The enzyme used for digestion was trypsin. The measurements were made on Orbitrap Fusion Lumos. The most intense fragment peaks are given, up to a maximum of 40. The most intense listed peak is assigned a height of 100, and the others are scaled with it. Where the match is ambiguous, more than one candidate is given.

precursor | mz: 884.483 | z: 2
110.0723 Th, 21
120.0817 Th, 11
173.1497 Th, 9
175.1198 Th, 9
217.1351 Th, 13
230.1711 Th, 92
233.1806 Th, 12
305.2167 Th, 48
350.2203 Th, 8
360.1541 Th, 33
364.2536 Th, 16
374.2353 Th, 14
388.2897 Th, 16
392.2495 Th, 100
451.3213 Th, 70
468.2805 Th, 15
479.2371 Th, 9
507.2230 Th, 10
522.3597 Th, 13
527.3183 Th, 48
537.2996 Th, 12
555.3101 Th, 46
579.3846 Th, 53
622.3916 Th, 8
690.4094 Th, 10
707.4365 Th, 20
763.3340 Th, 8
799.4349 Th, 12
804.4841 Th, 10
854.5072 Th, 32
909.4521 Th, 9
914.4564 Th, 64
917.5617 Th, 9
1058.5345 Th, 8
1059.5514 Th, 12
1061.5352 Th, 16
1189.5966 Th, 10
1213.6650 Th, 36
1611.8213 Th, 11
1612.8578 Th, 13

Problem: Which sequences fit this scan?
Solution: (tmtpro)-SYPFDFQGAK(tmtpro)
Reliability: 99%
Other candidates: nothing close

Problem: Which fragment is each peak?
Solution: 120.0817 imm. F; 305.2167 tag ion; 360.1541 int. PFD; 364.2536 a1; 392.2495 b1; 451.3213 y1; 507.2230 int. PFDF; 522.3597 y2; 527.3183 a2; 537.2996 b2-H2O; 555.3101 b2; 579.3846 y3; 690.4094 y4-NH3; 707.4365 y4; 799.4349 b4; 854.5072 y5; 914.4564 b5; 1061.5352 b6; 1189.5966 b7; 1213.6650 y8